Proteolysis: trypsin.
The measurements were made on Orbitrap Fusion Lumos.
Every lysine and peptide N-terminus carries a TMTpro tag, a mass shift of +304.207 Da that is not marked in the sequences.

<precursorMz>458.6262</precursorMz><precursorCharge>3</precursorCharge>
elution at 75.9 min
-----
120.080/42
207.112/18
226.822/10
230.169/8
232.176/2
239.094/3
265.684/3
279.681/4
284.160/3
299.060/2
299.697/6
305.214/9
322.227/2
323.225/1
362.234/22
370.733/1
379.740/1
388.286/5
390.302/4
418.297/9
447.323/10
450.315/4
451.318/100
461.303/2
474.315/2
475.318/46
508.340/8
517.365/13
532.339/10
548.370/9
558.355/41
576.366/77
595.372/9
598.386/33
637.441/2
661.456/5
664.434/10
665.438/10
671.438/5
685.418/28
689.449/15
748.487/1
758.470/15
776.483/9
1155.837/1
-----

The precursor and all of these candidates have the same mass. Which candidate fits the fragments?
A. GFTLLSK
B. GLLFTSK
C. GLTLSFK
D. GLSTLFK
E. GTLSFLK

Option C.

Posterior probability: 99%
Interpreted peaks:
  451.318 y1
  576.366 b3
  475.318 b2
  120.080 immonium F
  558.355 b3-H2O
  598.386 y2
  685.418 y3
  362.234 b1
  689.449 b4
  758.470 b5-H2O
  447.323 a2
  548.370 a3
  776.483 b5
  305.214 whole tag
  299.697 y2^2
  671.438 b4-H2O
  661.456 a4
  748.487 a5